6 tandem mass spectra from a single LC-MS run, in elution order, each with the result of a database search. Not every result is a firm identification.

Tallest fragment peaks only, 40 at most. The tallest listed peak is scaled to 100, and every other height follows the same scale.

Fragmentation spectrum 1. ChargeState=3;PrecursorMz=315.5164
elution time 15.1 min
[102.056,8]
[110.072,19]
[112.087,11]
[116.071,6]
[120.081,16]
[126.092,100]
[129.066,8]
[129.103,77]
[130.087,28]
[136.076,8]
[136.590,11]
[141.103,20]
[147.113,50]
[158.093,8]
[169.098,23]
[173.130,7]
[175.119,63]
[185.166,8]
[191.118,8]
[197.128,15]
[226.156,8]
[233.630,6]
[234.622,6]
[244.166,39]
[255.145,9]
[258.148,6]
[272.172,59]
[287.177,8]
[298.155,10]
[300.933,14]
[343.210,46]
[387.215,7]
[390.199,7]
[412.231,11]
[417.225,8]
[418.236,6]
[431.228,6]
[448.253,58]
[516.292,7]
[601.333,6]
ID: GIYPQIPR selected as M+1
Assignment confidence: 0.65
Close rivals: none of these 0.35
What each peak is: 175.119 = y1 | 272.172 = y2 | 136.590 = y2^2+ | 387.215 = y6^2+ | 431.228 = b4 | 158.093 = y1-NH3 | 255.145 = y2-NH3 | 112.087 = Imm-R-NH3 | 136.076 = Imm-Y

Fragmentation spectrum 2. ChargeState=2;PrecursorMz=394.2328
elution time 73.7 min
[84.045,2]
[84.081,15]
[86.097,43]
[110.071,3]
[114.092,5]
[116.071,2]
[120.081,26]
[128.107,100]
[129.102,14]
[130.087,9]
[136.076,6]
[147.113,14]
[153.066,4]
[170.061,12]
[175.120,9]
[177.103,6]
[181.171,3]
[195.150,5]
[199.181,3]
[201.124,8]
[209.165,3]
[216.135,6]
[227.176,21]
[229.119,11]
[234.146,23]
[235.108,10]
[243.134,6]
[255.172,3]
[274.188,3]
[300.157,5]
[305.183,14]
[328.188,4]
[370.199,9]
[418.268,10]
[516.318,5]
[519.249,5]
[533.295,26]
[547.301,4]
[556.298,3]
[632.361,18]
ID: (ac)-LVDLASK
Assignment confidence: 0.90
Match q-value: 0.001; Order not shown by the fragments: none
What each peak is: 147.113 = y1 | 234.146 = y2 | 305.183 = y3 | 418.268 = y4 | 533.295 = y5 | 632.361 = y6 | 255.172 = b2 | 370.199 = b3 | 129.102 = y1-H2O | 130.087 = y1-NH3 | 216.135 = y2-H2O | 201.124 = y4-NH3^2+ | 128.107 = a1 | 227.176 = a2 | 229.119 = int(DL) | 300.157 = int(DLA) | 328.188 = int(VDL) | 84.081 = Imm-K-NH3 | 86.097 = Imm-L/I

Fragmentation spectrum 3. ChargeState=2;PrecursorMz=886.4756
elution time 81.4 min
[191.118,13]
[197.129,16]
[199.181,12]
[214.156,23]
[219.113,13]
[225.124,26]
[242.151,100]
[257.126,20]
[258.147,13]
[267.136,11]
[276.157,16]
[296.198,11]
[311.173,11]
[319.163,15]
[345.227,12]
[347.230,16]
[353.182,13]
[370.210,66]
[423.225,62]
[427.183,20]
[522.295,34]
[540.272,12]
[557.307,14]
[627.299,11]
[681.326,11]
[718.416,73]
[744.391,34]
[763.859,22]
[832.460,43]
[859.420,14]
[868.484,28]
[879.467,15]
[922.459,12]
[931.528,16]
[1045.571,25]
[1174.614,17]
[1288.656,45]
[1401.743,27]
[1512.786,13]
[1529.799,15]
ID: IQQLNENVNPVVFEK selected as M+1
Assignment confidence: 0.99
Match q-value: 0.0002; Order not shown by the fragments: I1-Q2, P10-V11, E14-K15
What each peak is: 276.157 = y2 | 423.225 = y3 | 522.295 = y4 | 718.416 = y6 | 832.460 = y7 | 931.528 = y8 | 1045.571 = y9 | 1174.614 = y10 | 1288.656 = y11 | 1401.743 = y12 | 1529.799 = y13 | 242.151 = b2 | 370.210 = b3 | 258.147 = y2-H2O | 1512.786 = y13-NH3 | 225.124 = b2-NH3 | 353.182 = b3-NH3 | 922.459 = b8-NH3 | 214.156 = a2 | 197.129 = int(PV) | 257.126 = int(QQ) | 296.198 = int(PVV) | 311.173 = int(VNP)

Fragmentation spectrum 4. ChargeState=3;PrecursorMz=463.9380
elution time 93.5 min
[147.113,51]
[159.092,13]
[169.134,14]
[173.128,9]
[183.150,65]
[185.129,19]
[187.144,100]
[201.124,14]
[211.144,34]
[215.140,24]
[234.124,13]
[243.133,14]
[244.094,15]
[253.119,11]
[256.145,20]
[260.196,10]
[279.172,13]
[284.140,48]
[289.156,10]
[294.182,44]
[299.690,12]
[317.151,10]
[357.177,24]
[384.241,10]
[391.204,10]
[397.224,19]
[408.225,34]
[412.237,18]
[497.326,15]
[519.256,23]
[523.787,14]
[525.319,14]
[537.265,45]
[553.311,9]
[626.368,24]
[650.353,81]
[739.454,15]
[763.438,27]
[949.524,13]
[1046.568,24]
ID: TLKPWLLENFK selected as M+1
Assignment confidence: 0.99
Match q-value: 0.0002; Order not shown by the fragments: T1-L2
What each peak is: 147.113 = y1 | 294.182 = y2 | 408.225 = y3 | 537.265 = y4 | 650.353 = y5 | 763.438 = y6 | 949.524 = y7 | 1046.568 = y8 | 523.787 = y8^2+ | 215.140 = b2 | 626.368 = b5 | 739.454 = b6 | 519.256 = y4-H2O | 187.144 = a2 | 243.133 = int(LE) | 244.094 = int(EN) | 256.145 = int(PW-CO) | 284.140 = int(PW) | 357.177 = int(LEN) | 397.224 = int(PWL) | 412.237 = int(KPW) | 525.319 = int(LKPW) | 159.092 = Imm-W

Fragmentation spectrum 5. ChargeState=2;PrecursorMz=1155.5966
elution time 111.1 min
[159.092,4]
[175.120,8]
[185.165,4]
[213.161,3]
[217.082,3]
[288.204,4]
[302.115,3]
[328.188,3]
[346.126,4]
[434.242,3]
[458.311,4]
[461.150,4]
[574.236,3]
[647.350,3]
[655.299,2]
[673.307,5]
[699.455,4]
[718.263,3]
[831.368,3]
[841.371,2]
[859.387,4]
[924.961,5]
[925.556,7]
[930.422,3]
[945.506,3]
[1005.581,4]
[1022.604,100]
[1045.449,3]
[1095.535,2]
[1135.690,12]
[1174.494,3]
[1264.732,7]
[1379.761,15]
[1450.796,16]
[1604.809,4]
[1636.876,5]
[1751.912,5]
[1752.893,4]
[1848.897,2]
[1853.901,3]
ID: VLDTEDWADELPPEQIAVLR selected as M+1
Assignment confidence: 0.99
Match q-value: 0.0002; Order not shown by the fragments: V1-L2, T4-E5, P13-E14, Q15-I16, A17-V18
What each peak is: 175.120 = y1 | 288.204 = y2 | 458.311 = y4 | 699.455 = y6 | 925.556 = y8 | 1022.604 = y9 | 1135.690 = y10 | 1264.732 = y11 | 1379.761 = y12 | 1450.796 = y13 | 1636.876 = y14 | 1751.912 = y15 | 213.161 = b2 | 328.188 = b3 | 673.307 = b6 | 859.387 = b7 | 930.422 = b8 | 1045.449 = b9 | 1174.494 = b10 | 1005.581 = y9-NH3 | 655.299 = b6-H2O | 841.371 = b7-H2O | 185.165 = a2 | 217.082 = int(DT) | 302.115 = int(DW) | 346.126 = int(DTE) | 461.150 = int(DTED) | 159.092 = Imm-W

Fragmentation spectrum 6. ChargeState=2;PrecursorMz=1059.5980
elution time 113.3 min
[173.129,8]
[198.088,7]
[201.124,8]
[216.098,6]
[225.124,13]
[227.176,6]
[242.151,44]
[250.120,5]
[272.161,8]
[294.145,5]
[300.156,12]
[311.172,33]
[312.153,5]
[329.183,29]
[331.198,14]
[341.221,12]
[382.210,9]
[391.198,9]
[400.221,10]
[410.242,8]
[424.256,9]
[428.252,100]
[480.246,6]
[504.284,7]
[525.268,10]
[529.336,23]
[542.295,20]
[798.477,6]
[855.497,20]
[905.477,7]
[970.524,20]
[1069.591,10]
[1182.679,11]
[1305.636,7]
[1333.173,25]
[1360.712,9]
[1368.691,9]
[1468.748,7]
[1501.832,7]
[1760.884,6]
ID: ILNYLGYVLVN(deam)GPATPLATK
Assignment confidence: 0.99
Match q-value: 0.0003; Order not shown by the fragments: G6-V8, P13-T15, P16-K20
What each peak is: 529.336 = y5 | 798.477 = y8 | 855.497 = y9 | 970.524 = y10 | 1069.591 = y11 | 1182.679 = y12 | 1501.832 = y15 | 227.176 = b2 | 341.221 = b3 | 504.284 = b4 | 391.198 = int(LNY)

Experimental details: Taxonomy: Bombyx mori. Recorded for this sample: material: whole animal; time: pupa, day 3 post-pupation; stage: pupa. Proteolytic enzyme: trypsin. Precursors were fragmented using HCD; instrument: Orbitrap Exploris 480.